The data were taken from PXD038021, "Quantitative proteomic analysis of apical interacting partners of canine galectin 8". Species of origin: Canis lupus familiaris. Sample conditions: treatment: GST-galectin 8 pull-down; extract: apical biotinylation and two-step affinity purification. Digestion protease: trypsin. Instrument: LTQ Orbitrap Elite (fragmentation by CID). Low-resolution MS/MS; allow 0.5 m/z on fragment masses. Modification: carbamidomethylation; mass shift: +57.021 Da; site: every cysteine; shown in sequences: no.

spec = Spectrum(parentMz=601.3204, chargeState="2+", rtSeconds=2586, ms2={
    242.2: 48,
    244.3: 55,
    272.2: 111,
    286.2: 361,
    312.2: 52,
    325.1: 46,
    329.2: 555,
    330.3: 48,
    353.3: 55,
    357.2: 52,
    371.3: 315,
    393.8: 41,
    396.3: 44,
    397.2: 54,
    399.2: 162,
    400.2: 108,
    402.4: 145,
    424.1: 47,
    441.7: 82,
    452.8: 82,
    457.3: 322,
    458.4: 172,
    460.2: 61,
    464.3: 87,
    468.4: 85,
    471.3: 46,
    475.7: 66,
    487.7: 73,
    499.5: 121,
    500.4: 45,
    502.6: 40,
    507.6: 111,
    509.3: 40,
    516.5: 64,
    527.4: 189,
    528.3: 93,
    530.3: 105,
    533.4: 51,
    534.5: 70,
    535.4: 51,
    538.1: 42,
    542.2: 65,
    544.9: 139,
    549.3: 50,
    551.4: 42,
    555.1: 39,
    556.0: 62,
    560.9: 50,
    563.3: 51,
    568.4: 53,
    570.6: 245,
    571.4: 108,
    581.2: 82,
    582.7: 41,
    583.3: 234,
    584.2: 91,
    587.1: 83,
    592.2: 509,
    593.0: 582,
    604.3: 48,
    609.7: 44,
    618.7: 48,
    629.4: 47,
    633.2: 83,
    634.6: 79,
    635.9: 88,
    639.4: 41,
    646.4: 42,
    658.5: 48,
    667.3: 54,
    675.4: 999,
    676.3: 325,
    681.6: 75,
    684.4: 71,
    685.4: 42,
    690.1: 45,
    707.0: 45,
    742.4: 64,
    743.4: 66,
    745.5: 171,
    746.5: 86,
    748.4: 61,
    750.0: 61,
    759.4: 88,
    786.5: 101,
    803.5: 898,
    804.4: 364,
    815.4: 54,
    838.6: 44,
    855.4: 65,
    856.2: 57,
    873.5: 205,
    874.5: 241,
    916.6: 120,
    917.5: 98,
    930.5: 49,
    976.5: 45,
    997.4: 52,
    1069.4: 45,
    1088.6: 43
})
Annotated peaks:
y2 272.2
y3 329.2
y4 457.3
y5 604.3
y6 675.4
y7 803.5
y7^2 402.4
y8 916.6
y10 1088.6
y10^2 544.9
b3 286.2
b4 399.2
b5 527.4
b7 745.5
b8 873.5
b9 930.5
y3-NH3 312.2
b5-H2O 509.3
b8-H2O 855.4
a4 371.3
precursor-H2O^2 592.2
y6 isotope 676.3
b7 isotope 746.5
y7 isotope 804.4
Best candidate: IGDLQAFQGPR (secure)
PTMs: none
Calculated mass: 1200.6251 Da
Mass error: +0.9 ppm
Cleavages seen: 8 of 10
Stretches of unproven order: G2-D3, P10-R11